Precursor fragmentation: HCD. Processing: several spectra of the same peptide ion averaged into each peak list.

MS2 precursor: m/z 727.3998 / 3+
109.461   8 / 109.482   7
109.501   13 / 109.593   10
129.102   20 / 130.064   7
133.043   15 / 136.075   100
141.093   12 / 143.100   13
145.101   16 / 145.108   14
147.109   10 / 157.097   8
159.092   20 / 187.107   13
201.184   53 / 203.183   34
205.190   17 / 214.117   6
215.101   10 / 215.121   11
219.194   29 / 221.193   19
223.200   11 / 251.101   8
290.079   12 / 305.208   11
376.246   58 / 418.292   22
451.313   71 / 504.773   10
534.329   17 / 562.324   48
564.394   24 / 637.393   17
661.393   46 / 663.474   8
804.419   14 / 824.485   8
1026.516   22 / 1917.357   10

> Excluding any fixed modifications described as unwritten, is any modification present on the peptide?
Yes, list an iTRAQ 8-plex tag on the N-terminus and an iTRAQ 8-plex tag on K14.

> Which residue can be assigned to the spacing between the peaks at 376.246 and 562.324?
A residue mass of 186.079, that of tryptophan (W), matches the observed gap of 186.078.

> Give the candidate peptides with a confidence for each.
#1 [+304.2054]-AWVYSDYGGVDVLK[+304.2054] - 0.99

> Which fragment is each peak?
136.075 immonium Y | 451.313 y1 | 376.246 b1 | 562.324 b2 | 661.393 b3 | 564.394 y2 | 1026.516 b6 | 129.102 GV-CO internal | 159.092 immonium W | 534.329 a2 | 187.107 VD-CO internal | 305.208 whole tag | 215.101 VD internal | 157.097 GV internal | 251.101 YS internal | 663.474 y3 | 214.117 GGV internal

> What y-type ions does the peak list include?
y1, y2 and y3.

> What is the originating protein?
NADPH-dependent alkenal/one oxidoreductase, chloroplastic (AOR, Q9ZUC1), residues 80 to 93.

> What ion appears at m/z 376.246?
m/z 376.246 is due to b1, that is, the first residue (A), charge 1+.

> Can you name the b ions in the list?
b1, b2, b3 and b6.